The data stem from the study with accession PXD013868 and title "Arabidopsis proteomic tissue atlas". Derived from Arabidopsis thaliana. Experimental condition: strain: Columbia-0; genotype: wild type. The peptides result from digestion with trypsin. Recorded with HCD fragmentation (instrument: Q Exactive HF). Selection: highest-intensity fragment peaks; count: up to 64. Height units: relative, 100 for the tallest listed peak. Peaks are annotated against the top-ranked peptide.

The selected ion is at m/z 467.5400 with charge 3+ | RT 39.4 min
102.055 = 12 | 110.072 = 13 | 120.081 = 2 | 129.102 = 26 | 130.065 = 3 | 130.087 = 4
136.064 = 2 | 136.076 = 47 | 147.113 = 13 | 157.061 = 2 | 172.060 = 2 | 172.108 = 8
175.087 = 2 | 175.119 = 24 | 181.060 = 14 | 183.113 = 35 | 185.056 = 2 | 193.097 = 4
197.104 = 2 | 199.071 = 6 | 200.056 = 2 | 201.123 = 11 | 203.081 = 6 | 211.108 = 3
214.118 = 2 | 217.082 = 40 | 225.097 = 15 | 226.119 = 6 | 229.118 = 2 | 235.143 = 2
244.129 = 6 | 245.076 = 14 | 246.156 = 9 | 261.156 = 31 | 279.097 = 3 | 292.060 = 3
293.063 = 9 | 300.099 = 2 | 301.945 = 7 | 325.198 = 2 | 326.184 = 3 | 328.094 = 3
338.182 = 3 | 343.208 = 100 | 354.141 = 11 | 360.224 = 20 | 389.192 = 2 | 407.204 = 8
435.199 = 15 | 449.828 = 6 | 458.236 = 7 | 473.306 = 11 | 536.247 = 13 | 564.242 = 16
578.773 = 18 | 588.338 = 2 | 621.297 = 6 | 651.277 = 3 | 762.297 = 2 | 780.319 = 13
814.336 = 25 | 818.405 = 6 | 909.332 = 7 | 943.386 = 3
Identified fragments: y1+ +R = 175.119; y2+ +A = 246.156; y3+ +P = 343.208; y3++ = 172.108; y4+ +D = 458.236; y5+ +Y = 621.297; y9++ = 578.773; b2+ +DE = 245.076; b4+ +YR = 564.242; b6+ +TD = 780.319; b7+ +Y = 943.386; y3-H2O+ = 325.198; y3-NH3+ = 326.184; b6-H2O+ = 762.297; a2+ = 217.082; a4+ = 536.247; int DY = 279.097; imm(E) = 102.055; imm(Y) = 136.076
Possible identities: {"DEYRTDYDPAR": 0.99}
Modifications: none | Formula: C59H85N17O23 | Theoretical neutral mass: 1399.6004 Da | Share of listed intensity explained: 48% | Cleavages seen: 7 of 10 | Measured neutral mass: 1399.598 Da | Residues the ladder does not order: D1-E2, Y3-R4, T5-D6